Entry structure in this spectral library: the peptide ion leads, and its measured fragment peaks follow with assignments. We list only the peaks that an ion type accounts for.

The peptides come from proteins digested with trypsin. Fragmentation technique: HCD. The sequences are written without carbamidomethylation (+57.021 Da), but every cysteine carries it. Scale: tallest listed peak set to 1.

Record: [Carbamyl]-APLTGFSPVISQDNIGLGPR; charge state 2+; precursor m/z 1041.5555
183.149;0.091 internal PL-CO | 185.164;0.031 internal VI-CO | 211.144;0.072 internal PL | 212.102;0.060 b2 | 213.159;0.057 internal VI
272.171;0.028 y2 | 294.181;0.038 internal PLT-H2O | 312.191;0.123 internal PLT | 325.186;0.046 b3 | 329.193;0.086 y3
369.213;0.060 internal PLTG | 393.176;0.030 internal TGFS | 465.245;0.086 b5-H2O | 483.256;0.029 b5 | 499.298;0.107 y5
516.281;0.101 internal PLTGF | 603.313;0.249 internal PLTGFS | 612.383;0.031 y6 | 683.378;0.071 y13(2+) | 726.425;0.116 y7
841.452;0.076 y8 | 969.509;0.083 y9 | 975.524;0.081 y19-H2O(2+) | 976.025;0.122 y19-NH3(2+) | 984.530;0.199 y19(2+)
985.031;0.267 y19(2+) 13C | 1056.542;0.446 y10 | 1169.625;0.230 y11 | 1268.693;0.055 y12 | 1347.733;0.029 y13-H2O
1365.746;1.000 y13 | 1452.777;0.487 y14 | 1599.843;0.102 y15 | 1656.867;0.178 y16 | 1757.914;0.081 y17
How sure: fairly high, 85%

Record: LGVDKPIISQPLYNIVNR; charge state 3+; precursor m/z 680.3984
171.113;0.048 b2 | 175.119;0.039 y1 | 183.149;0.134 internal PI-CO | 211.144;0.110 internal PI | 216.098;0.052 internal SQ
228.134;0.067 internal NI | 244.129;0.039 internal DK | 289.162;0.038 y2 | 324.228;0.035 internal PII | 374.207;0.023 internal PLY
385.208;0.048 b4 | 388.230;0.113 y3 | 488.250;0.028 internal PLYN | 494.783;0.210 y8(2+) | 501.314;0.083 y4
513.303;0.047 b5 | 517.306;0.030 b10-H2O(2+) | 526.311;0.035 b10(2+) | 539.319;0.022 internal PIISQ | 610.356;0.029 b6
615.357;0.269 y5 | 695.446;0.025 a7 | 723.440;0.218 b7 | 761.394;0.022 y6-NH3 | 778.420;0.581 y6
836.523;0.166 b8 | 885.496;0.039 y15(2+) | 891.504;0.181 y7 | 905.545;0.057 b9-H2O | 923.556;0.072 b9
971.531;0.042 y8-NH3 | 988.557;1.000 y8 | 1033.603;0.040 b10-H2O | 1051.614;0.231 b10 | 1099.587;0.029 y9-NH3
1116.617;0.025 y9 | 1186.621;0.039 y10-NH3 | 1203.646;0.050 y10 | 1526.867;0.026 y13
How sure: fairly high, 90%

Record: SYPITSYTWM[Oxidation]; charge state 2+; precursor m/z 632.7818
136.076;0.512 Y immonium | 159.091;0.338 W immonium | 166.053;1.000 y1 | 223.107;0.906 a2 | 251.102;0.217 b2
288.134;0.242 y2-CH4SO | 294.181;0.152 internal PIT-H2O | 312.191;0.267 internal PIT | 348.155;0.150 b3 | 352.132;0.584 y2
399.223;0.109 internal PITS | 453.179;0.159 y3 | 544.276;0.135 b5-H2O | 663.335;0.133 internal PITSYT
How sure: high, 99%

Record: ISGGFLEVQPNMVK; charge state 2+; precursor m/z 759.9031
201.123;0.171 b2 | 434.240;0.177 a5 | 462.235;0.230 b5 | 588.317;0.811 y5 | 699.349;0.183 y6-NH3
716.376;0.163 y6 | 815.444;0.402 y7 | 944.483;0.538 y8 | 1057.571;1.000 y9 | 1204.629;0.212 y10
1318.686;0.214 y12 | 1405.711;0.201 y13
How sure: high, 99%

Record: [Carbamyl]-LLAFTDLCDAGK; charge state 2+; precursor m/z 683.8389
120.081;0.114 F immonium | 129.102;0.398 a1 | 133.043;0.023 C(cam) immonium | 147.113;0.022 y1 | 157.097;0.496 b1
157.133;0.043 internal LA-CO | 185.128;0.040 internal LA | 204.134;0.074 y2 | 242.186;0.058 a2 | 270.181;1.000 b2
275.171;0.124 y3 | 276.064;0.026 internal CD | 320.160;0.030 internal AFT | 341.218;0.517 b3 | 347.102;0.027 internal CDA
364.150;0.031 internal FTD | 390.198;0.111 y4 | 540.245;0.027 y10-H2O(2+) | 550.229;0.173 y5 | 596.786;0.022 y11-H2O(2+)
663.312;0.245 y6 | 778.338;0.269 y7 | 817.442;0.023 b7 | 879.386;0.715 y8 | 1008.443;0.070 y9-H2O
1026.454;0.739 y9 | 1079.479;0.049 y10-H2O | 1097.490;0.581 y10 | 1210.573;0.160 y11
How sure: fairly high, 85%